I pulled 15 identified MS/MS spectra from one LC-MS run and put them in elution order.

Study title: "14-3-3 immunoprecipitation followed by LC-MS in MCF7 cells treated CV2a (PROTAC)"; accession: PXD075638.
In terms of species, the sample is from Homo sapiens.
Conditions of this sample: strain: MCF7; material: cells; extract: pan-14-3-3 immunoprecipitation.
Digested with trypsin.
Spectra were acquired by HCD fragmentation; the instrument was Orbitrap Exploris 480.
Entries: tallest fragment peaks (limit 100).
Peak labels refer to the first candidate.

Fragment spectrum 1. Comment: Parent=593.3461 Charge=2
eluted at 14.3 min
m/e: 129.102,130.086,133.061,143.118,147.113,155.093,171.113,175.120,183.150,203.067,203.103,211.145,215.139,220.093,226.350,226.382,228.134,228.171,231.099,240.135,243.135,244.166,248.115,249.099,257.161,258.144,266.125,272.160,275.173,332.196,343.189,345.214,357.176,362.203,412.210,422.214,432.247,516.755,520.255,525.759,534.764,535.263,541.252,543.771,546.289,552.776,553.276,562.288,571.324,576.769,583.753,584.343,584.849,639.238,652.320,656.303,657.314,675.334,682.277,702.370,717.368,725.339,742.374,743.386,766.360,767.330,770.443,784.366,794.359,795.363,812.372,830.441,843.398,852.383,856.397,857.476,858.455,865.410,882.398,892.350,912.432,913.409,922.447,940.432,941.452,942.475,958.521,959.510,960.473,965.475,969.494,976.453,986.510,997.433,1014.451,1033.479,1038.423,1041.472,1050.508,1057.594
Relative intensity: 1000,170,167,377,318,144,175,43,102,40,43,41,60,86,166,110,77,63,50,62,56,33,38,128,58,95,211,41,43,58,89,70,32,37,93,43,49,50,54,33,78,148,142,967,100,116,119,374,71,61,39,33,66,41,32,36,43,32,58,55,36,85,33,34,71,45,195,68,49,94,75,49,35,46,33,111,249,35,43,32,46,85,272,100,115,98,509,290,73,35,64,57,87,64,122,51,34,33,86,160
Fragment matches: y1-H2O = 129.102, y1-NH3 = 130.086, y1 = 147.113, b2-NH3 = 211.145, b2 = 228.171, y3 = 345.214, y4 = 432.247, parent-H2O++ = 584.343, y7 = 770.443, y8 = 857.476, y9 = 958.521, y10 = 1057.594
Candidate peptides:
1) KVTSPLQSPTK: 99%
PTMs: none; Protein match: Pleckstrin homology domain-containing family A member 7 (PLEKHA7, Q6IQ23); Protein's organism: Homo sapiens

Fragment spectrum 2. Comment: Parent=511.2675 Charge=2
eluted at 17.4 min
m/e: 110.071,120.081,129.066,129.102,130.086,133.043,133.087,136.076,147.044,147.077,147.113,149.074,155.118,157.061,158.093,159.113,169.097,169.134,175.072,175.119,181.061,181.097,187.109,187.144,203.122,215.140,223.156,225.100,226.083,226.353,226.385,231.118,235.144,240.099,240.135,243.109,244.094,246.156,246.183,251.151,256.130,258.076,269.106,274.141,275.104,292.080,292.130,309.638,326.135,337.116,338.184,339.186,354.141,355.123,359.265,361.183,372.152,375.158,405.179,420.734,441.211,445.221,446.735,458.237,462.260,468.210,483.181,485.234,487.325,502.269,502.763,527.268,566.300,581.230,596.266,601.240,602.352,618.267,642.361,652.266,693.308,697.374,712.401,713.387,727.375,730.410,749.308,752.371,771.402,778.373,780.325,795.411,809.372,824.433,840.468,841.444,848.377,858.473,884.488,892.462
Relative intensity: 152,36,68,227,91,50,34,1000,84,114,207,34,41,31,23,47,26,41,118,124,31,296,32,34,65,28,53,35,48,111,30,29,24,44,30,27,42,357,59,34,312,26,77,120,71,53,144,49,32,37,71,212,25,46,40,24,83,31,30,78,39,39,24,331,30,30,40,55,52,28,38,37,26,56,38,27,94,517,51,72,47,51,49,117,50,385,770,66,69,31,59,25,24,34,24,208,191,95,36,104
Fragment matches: y1-H2O = 129.102, y1-NH3 = 130.086, immonium Y = 136.076, y1 = 147.113, y2 = 246.183, b2-NH3 = 275.104, b2 = 292.130, y3 = 359.265, internal-QQD = 372.152, y7-H2O++ = 420.734, internal-QDQI = 485.234, y4 = 487.325, parent-H2O++ = 502.269, y5 = 602.352, y6-H2O = 712.401, y6-NH3 = 713.387, y6 = 730.410, y7-NH3 = 841.444, y7 = 858.473
Candidate peptides:
1) YQQDQIVK: 85%
2) YQQDQLVK: 10%
PTMs: none

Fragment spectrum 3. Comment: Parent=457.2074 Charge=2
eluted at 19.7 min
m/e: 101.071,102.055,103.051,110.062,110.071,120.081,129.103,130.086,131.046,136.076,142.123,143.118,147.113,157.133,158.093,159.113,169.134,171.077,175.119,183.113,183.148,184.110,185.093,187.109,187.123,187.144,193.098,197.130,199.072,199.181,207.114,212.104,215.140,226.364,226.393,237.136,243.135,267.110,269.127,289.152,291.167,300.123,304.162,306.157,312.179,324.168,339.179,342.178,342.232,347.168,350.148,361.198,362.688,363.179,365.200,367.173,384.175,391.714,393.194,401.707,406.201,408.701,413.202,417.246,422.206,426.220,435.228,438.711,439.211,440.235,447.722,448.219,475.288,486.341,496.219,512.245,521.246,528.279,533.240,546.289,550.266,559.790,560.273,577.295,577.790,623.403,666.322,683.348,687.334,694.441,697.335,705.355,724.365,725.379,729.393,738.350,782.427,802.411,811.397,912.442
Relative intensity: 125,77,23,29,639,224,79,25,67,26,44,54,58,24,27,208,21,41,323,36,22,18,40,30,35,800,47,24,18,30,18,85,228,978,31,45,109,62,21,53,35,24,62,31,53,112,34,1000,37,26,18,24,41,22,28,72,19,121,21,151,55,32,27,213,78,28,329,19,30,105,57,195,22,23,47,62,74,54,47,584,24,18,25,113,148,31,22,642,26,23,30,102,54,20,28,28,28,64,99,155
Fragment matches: immonium Q = 101.071, a1 = 102.055, immonium F = 120.081, y1-H2O = 129.103, y1-NH3 = 130.086, y1 = 147.113, b2-H2O = 199.072, y3 = 291.167, y7-NH3++ = 384.175, y4 = 422.206, y5-NH3 = 533.240, y5 = 550.266, y6 = 697.335
Candidate peptides:
1) ESFQMGSK: 90%
PTMs: none; Protein match: Ubiquitin carboxyl-terminal hydrolase 43 (USP43, Q70EL4); Protein's organism: Homo sapiens
Likely also present: TILETSFHQHR (3+, m/z 456.91): y1 = 175.119, b2 = 215.140, y2 = 312.179, y3 = 440.235, y4 = 577.295, y5 = 724.365, y6 = 811.397, y7 = 912.442

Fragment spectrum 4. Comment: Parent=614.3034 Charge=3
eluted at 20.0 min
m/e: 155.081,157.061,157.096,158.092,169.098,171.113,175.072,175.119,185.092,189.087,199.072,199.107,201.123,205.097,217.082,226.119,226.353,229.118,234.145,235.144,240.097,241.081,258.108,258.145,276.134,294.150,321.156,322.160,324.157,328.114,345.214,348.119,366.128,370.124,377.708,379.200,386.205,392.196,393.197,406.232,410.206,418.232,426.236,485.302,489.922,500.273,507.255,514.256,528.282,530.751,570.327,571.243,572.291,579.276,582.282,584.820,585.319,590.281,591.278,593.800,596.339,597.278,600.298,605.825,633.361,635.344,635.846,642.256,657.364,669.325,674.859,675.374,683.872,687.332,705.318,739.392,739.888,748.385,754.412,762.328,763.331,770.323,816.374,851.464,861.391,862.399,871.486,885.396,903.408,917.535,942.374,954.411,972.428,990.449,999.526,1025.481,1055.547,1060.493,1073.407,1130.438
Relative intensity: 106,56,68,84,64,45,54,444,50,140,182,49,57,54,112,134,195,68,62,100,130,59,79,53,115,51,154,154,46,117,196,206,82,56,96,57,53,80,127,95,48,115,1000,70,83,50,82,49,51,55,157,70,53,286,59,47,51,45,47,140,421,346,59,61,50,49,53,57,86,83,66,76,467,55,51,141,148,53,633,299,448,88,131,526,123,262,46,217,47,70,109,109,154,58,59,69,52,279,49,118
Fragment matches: y3 = 345.214, y7++ = 377.708, internal-PPSP = 379.200, internal-PSPQ = 410.206, b4 = 426.236, internal-PPSPQ = 507.255, y5 = 570.327, b6 = 600.298, y6 = 657.364, b7-H2O = 669.325, b7 = 687.332, y7 = 754.412, b8 = 816.374, y8 = 851.464, b9-H2O = 885.396, b9 = 903.408, b10-H2O = 972.428, b10 = 990.449
Candidate peptides:
1) LPQSSSSESSPPSPQPTK: 99%
PTMs: none; Protein match: Serine/arginine repetitive matrix protein 2 (SRRM2, Q9UQ35); Protein's organism: Homo sapiens

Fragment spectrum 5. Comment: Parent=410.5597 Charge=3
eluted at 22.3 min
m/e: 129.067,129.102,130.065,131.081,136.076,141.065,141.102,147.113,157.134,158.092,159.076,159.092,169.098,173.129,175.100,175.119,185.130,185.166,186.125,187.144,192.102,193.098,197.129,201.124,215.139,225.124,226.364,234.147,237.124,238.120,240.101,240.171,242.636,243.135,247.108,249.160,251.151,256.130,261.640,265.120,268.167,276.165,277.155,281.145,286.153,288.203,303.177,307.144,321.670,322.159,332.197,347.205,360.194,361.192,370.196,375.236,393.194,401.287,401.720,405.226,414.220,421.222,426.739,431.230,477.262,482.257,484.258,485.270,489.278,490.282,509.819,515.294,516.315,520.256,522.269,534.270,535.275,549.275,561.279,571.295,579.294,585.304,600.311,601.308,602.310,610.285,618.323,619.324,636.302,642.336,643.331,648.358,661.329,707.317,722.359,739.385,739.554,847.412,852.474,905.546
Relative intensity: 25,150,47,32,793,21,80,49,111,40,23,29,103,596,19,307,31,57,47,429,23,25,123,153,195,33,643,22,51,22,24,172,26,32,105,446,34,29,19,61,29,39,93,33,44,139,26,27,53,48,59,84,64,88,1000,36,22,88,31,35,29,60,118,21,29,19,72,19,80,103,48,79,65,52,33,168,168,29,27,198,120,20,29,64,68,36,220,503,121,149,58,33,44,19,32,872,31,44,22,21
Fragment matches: internal-AS-CO = 131.081, immonium Y = 136.076, internal-AS-H2O = 141.065, internal-PA-CO = 141.102, y1-NH3 = 158.092, internal-AS = 159.076, internal-PA = 169.098, y1 = 175.119, internal-TL-CO = 187.144, internal-TL-H2O = 197.129, internal-TL = 215.139, internal-YT-CO = 237.124, internal-PAS-H2O = 238.120, y4++ = 242.636, internal-YT-H2O = 247.108, a2 = 249.160, internal-PAS = 256.130, internal-YT = 265.120, y2 = 276.165, b2 = 277.155, y5++ = 286.153, y6++ = 321.670, y3 = 347.205, b3-H2O = 360.194, y7-H2O++ = 361.192, y7++ = 370.196, y8++ = 426.739, y9++ = 477.262, y4 = 484.258, y5 = 571.295, y6 = 642.336, y7-NH3 = 722.359, y7 = 739.385, y8 = 852.474
Candidate peptides:
1) LYTLPASHATR: 99%
PTMs: none; Protein match: Tuberin (TSC2, P49815); Protein's organism: Homo sapiens

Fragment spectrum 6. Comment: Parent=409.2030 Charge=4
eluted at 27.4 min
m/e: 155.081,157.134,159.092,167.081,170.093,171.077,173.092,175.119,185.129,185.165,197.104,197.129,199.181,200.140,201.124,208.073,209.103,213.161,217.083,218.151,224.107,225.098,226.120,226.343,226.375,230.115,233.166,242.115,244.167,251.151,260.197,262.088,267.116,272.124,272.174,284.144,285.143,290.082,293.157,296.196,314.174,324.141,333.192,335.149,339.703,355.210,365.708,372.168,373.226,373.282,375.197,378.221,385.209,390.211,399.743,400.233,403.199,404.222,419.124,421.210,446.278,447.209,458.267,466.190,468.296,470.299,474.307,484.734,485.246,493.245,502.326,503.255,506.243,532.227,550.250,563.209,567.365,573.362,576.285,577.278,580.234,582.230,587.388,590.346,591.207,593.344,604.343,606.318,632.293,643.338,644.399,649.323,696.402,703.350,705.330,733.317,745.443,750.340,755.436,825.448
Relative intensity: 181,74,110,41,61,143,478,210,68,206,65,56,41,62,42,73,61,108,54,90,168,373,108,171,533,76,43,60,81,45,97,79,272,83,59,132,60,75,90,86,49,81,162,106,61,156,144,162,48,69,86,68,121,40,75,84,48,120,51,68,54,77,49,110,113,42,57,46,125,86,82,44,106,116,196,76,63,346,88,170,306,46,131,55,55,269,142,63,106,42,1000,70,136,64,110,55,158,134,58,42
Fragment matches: y2-H2O = 200.140, y2-NH3 = 201.124, y2 = 218.151, b4-NH3++ = 267.116, y6-H2O++ = 339.703, y3 = 355.210, b3-H2O = 403.199, y7-H2O++ = 404.222, b3 = 421.210, y4 = 468.296, y8-NH3++ = 484.734, y8++ = 493.245, b4 = 550.250, y5 = 567.365, b5-NH3 = 632.293, b5 = 649.323, y6 = 696.402, y7 = 825.448
Candidate peptides:
1) KYEEVC(cam)EEVLHAK: 90%
PTMs: carbamidomethylation on C6; Protein match: Uveal autoantigen with coiled-coil domains and ankyrin repeats (UACA, Q9BZF9); Protein's organism: Homo sapiens

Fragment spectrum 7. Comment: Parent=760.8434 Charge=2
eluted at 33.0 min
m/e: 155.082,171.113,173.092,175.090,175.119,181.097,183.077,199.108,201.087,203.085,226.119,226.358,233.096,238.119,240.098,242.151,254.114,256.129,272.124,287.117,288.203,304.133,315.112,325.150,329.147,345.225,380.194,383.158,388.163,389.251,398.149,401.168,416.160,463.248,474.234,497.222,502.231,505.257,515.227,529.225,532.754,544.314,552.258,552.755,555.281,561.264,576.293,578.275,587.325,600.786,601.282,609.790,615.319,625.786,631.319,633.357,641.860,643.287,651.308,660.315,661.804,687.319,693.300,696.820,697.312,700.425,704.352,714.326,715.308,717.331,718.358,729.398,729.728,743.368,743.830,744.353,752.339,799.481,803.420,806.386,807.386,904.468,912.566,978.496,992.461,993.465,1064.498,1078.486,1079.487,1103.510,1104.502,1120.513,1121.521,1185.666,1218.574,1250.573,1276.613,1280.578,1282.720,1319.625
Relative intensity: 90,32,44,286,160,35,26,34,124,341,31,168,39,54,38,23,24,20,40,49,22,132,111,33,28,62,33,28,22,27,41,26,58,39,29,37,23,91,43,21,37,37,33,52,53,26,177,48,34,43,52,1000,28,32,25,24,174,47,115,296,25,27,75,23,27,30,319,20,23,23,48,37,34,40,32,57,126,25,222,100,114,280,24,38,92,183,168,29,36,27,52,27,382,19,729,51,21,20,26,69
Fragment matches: a2 = 173.092, y1 = 175.119, b2-H2O = 183.077, b2 = 201.087, b3-H2O = 254.114, b3 = 272.124, b4-H2O = 383.158, b4 = 401.168, y3 = 463.248, b5 = 529.225, y8-NH3++ = 552.258, y4 = 578.275, y11-H2O++ = 687.319, y5 = 693.300, b6 = 715.308, parent-NH3++ = 752.339, y6 = 806.386, y7 = 992.461, y8 = 1120.513
Candidate peptides:
1) EAAEQWLDDC(cam)KR: 90%
PTMs: carbamidomethylation on C10; Protein match: Protein furry homolog-like (FRYL, O94915); Protein's organism: Homo sapiens

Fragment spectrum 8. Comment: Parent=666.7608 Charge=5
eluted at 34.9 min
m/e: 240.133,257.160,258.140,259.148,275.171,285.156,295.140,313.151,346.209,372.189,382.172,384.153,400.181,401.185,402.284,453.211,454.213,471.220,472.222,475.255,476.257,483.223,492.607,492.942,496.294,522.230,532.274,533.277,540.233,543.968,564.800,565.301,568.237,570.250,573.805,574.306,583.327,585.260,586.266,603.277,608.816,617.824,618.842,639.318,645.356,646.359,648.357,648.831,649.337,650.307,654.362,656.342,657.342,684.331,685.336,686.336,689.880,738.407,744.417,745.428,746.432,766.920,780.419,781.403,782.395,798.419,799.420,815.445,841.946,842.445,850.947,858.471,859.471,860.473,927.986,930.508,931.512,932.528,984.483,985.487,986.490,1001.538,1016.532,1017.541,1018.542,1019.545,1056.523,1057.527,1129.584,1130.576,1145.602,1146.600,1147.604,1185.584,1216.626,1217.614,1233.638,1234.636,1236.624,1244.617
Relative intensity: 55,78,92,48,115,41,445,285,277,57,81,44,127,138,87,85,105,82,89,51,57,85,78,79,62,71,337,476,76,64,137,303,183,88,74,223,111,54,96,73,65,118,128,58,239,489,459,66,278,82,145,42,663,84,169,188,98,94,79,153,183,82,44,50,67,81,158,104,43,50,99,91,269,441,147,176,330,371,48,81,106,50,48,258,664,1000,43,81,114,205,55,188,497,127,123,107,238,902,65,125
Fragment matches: y7+++ = 275.171, y15+++ = 492.607, y15+++ isotope = 492.942, y9++ = 496.294, y17+++ = 543.968, y11++ = 583.327, y12++ = 618.842, y13-H2O++ = 645.356, y13++ = 654.362, y14++ = 689.880, y15++ = 738.407, y16++ = 766.920, b15-H2O++ = 798.419, y17++ = 815.445, b16-H2O++ = 841.946, b16-NH3++ = 842.445, b16++ = 850.947, b18++ = 927.986
Candidate peptides:
1) VDVRPLPASPARPC(cam)PSPGPAAASSPARPPGLQR: 90%
PTMs: carbamidomethylation on C14; Protein match: Protein FAM110A (FAM110A, Q9BQ89); Protein's organism: Homo sapiens

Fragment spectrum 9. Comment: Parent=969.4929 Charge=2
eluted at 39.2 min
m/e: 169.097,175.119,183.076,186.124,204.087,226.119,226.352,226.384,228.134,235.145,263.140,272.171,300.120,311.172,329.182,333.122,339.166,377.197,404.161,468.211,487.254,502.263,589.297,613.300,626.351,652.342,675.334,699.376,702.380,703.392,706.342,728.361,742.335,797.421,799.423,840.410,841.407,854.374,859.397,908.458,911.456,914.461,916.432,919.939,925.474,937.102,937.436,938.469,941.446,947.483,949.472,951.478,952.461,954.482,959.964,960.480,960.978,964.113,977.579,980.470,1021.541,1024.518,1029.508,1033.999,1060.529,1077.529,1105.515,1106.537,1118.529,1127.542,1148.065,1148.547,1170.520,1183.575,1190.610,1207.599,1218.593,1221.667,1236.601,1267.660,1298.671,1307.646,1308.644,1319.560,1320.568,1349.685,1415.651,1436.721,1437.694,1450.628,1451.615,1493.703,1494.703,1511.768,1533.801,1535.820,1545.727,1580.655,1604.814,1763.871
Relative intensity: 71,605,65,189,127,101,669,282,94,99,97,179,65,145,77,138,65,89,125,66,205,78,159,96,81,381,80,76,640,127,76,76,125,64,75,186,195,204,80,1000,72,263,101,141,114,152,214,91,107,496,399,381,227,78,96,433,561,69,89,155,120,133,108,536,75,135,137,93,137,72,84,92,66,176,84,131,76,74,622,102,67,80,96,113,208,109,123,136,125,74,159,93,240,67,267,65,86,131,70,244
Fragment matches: y1 = 175.119, a2 = 235.145, b2 = 263.140, y4 = 502.263, y5 = 589.297, y6 = 702.380, y8 = 914.461, parent-H2O++ = 960.480, parent-NH3++ = 960.978, b8 = 1024.518, b10-H2O = 1218.593, b10 = 1236.601, b11 = 1349.685, b12 = 1436.721, y13-NH3 = 1545.727, b15 = 1763.871
Candidate peptides:
1) YVLSNQYRPDISPTER: 90%
PTMs: none; Protein match: Afadin (AFDN, P55196); Protein's organism: Homo sapiens

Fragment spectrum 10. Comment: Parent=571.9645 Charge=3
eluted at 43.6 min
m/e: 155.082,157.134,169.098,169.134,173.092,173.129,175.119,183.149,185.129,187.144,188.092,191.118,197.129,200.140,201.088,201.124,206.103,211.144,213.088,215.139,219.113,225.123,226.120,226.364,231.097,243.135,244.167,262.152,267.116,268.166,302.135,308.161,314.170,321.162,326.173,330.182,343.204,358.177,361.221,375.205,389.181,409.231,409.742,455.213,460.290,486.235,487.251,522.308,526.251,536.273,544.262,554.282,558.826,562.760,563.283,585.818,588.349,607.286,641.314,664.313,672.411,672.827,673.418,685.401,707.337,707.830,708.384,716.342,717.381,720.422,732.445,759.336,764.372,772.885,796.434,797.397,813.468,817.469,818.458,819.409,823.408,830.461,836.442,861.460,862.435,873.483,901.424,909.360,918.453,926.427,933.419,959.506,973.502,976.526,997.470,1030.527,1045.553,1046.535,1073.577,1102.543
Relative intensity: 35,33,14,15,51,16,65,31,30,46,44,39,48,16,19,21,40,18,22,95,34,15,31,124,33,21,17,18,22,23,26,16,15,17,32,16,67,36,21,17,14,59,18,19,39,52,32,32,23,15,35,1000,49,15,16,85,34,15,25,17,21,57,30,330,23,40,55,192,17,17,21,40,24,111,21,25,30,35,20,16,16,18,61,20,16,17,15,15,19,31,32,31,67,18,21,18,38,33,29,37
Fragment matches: y1 = 175.119, a2 = 215.139, b2-H2O = 225.123, b2 = 243.135, internal-TEA = 302.135, b3-H2O = 326.173, y6++ = 343.204, internal-PPY = 358.177, y3 = 361.221, internal-PYQ = 389.181, b4-H2O = 455.213, y4 = 460.290, internal-PPYQ = 486.235, b5-H2O = 526.251, b5 = 544.262, y10++ = 585.818, y5 = 588.349, b6 = 641.314, y6 = 685.401, y7-NH3 = 796.434, y7 = 813.468, b8 = 901.424, y8-NH3 = 959.506, y8 = 976.526, y9 = 1073.577
Candidate peptides:
1) EITEAPPYQPQVSVR: 99%
PTMs: none
Likely also present: ATLSNQEHQWLFSR (3+, m/z 572.95): b2 = 173.092, y2 = 262.152, b5 = 487.251, y4 = 522.308, y5 = 708.384, y6 = 836.442, y7 = 973.502, y8 = 1102.543

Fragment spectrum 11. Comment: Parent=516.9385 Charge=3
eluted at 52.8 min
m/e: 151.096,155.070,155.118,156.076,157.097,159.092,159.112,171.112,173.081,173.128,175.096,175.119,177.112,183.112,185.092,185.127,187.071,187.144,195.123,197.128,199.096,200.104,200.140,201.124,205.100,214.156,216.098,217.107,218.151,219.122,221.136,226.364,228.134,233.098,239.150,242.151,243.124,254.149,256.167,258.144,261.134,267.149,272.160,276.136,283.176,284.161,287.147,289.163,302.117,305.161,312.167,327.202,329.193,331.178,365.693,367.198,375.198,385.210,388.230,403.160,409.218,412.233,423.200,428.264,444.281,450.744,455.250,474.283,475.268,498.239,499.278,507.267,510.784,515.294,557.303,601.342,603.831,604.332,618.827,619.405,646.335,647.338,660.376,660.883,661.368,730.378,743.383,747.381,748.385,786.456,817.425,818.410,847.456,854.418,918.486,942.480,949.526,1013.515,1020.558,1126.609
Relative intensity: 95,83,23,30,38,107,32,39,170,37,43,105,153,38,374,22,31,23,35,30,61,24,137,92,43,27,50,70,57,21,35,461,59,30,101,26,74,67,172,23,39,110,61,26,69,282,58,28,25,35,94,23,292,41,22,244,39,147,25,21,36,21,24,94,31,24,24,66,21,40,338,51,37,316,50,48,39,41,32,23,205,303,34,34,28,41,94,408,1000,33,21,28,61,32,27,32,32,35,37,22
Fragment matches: immonium W = 159.092, a2 = 267.149, b3 = 423.200, y9++ = 507.267, y5 = 557.303, y11-H2O++ = 618.827, y6 = 743.383, y7-NH3 = 854.418, y8 = 942.480, y9 = 1013.515, y10 = 1126.609
Candidate peptides:
1) FFQLAAQWSSHVK: 90%
PTMs: none; Protein match: Phosphofurin acidic cluster sorting protein 2 (PACS2, Q86VP3); Protein's organism: Homo sapiens

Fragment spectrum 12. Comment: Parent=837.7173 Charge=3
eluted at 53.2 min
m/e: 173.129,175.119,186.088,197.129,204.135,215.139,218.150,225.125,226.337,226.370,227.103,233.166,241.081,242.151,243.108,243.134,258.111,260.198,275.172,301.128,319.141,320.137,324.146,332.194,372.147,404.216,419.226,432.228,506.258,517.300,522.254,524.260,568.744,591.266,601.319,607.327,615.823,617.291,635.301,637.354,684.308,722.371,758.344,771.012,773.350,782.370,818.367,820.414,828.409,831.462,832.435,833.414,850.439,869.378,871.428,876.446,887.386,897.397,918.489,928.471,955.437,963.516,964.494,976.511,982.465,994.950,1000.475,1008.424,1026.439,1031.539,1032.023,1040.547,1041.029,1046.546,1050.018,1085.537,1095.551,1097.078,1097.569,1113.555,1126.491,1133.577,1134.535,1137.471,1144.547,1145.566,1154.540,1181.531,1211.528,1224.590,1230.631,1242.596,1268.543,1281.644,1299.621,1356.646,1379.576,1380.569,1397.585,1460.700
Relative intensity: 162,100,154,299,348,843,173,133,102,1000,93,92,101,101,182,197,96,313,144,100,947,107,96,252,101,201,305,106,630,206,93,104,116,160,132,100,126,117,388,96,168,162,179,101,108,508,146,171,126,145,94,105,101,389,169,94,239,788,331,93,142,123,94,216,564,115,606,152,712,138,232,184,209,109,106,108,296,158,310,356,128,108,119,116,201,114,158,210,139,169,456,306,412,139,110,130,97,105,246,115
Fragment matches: internal-GQ = 186.088, y2 = 204.135, a2 = 215.139, b2-H2O = 225.125, internal-GGQ = 243.108, b2 = 243.134, internal-QE = 258.111, y3 = 275.172, internal-YH = 301.128, y4 = 332.194, y5 = 419.226, y6 = 506.258, y11-H2O++ = 568.744, y7-H2O = 617.291, y7 = 635.301, b6 = 773.350, y8 = 782.370, b7-H2O = 869.378, b7 = 887.386, y9 = 897.397, b8-H2O = 982.465, b8 = 1000.475, y10-H2O = 1008.424, y10 = 1026.439, b9-H2O = 1095.551, b9 = 1113.555, y11-NH3 = 1137.471, y12 = 1211.528, b10-H2O = 1224.590, b10 = 1242.596, y13 = 1268.543, b11 = 1299.621, b12 = 1356.646, y14-H2O = 1379.576, y14-NH3 = 1380.569, y14 = 1397.585
Candidate peptides:
1) EIETYHNLLEGGQEDFESSGAGK at M+1: 90%
PTMs: none

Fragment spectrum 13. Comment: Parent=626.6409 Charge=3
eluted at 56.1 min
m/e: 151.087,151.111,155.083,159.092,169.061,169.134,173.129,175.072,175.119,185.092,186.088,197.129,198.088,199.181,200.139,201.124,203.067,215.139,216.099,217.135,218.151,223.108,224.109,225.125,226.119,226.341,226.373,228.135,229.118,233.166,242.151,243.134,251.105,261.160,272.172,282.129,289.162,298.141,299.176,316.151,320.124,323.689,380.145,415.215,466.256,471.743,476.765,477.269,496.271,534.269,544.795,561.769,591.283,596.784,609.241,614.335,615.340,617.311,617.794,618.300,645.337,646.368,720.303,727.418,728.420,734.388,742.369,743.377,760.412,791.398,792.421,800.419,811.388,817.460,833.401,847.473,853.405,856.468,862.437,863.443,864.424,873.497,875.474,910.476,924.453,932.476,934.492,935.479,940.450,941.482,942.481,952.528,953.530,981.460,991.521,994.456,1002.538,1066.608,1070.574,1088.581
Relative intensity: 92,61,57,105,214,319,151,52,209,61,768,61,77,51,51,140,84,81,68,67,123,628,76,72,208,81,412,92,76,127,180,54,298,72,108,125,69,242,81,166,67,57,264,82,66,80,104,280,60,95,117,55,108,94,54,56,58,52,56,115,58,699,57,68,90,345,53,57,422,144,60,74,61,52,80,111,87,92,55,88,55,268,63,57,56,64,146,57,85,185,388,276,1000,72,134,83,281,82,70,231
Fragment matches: a2 = 175.072, b2 = 203.067, b3-H2O = 298.141, b3 = 316.151, b4 = 415.215, y10++ = 496.271, y5 = 534.269, y11++ = 544.795, y7 = 734.388, y8 = 847.473, y9 = 934.492, y10 = 991.521, y11-H2O = 1070.574, y11 = 1088.581
Candidate peptides:
1) DSLVQSC(cam)PGSLSLC(cam)AGVK: 90%
PTMs: carbamidomethylation on C7 and carbamidomethylation on C14; Protein match: Serine/arginine repetitive matrix protein 2 (SRRM2, Q9UQ35); Protein's organism: Homo sapiens

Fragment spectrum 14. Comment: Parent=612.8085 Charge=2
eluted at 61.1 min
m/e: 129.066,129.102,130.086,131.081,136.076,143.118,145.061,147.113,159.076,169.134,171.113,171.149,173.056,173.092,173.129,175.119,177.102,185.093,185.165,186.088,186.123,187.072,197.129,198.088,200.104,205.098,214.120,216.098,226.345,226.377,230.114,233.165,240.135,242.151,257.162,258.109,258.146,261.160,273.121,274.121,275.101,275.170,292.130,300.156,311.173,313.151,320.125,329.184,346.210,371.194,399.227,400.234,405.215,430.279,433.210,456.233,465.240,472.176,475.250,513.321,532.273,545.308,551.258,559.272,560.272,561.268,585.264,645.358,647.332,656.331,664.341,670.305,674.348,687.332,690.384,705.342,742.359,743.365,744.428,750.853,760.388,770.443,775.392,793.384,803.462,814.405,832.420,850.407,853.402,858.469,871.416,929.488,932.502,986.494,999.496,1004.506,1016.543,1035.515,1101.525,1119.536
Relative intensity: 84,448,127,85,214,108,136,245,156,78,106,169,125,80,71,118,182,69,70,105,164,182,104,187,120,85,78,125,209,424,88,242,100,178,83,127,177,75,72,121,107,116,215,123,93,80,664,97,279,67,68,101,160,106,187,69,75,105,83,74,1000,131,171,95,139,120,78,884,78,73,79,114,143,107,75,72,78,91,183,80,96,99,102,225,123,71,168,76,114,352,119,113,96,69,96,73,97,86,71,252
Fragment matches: y1-H2O = 129.102, y1-NH3 = 130.086, y1 = 147.113, y2 = 261.160, b4 = 551.258, y5 = 561.268, b5-NH3 = 647.332, y6-H2O = 656.331, b5 = 664.341, y6 = 674.348, b6-H2O = 775.392, b6 = 793.384, b7-H2O = 832.420, b7 = 850.407
Candidate peptides:
1) QREHLEGNNK: 90%
PTMs: none; Protein match: Sodium channel protein type 3 subunit alpha (SCN3A, Q9NY46); Protein's organism: Homo sapiens

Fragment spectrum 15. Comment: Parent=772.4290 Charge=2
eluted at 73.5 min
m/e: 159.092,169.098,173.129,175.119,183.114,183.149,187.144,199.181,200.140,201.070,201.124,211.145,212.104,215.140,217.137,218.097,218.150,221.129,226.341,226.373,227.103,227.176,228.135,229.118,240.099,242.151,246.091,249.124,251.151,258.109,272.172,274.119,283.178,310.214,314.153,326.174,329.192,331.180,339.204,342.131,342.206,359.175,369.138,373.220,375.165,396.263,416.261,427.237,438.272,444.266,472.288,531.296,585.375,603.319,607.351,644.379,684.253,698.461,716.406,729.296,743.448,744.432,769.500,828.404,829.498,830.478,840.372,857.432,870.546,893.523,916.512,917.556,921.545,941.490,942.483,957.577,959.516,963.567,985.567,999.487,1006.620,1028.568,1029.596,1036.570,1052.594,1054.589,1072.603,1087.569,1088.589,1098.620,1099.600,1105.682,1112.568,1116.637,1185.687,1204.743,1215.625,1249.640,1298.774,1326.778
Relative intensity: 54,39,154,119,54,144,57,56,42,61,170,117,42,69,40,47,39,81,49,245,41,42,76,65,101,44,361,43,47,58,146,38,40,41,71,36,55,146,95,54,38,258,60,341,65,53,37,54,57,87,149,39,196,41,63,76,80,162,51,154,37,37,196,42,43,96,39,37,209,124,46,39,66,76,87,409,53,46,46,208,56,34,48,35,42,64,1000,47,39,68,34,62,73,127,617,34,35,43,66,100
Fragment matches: internal-VT-CO = 173.129, y1 = 175.119, internal-VT-H2O = 183.114, internal-LL-CO = 199.181, internal-VT = 201.124, a3 = 218.097, internal-LL = 227.176, internal-LD = 229.118, b3 = 246.091, y2 = 272.172, a4 = 331.180, internal-LLD = 342.206, b4 = 359.175, y3 = 373.220, y4 = 472.288, y5 = 585.375, y6 = 698.461, y7 = 769.500, y8 = 870.546, y9 = 957.577, y10-H2O = 1054.589, y10 = 1072.603, y11 = 1185.687, y12 = 1298.774
Candidate peptides:
1) GGMLLDSTALLVTPR: 99%
PTMs: none; Protein match: Synaptojanin-2 (SYNJ2, O15056); Protein's organism: Homo sapiens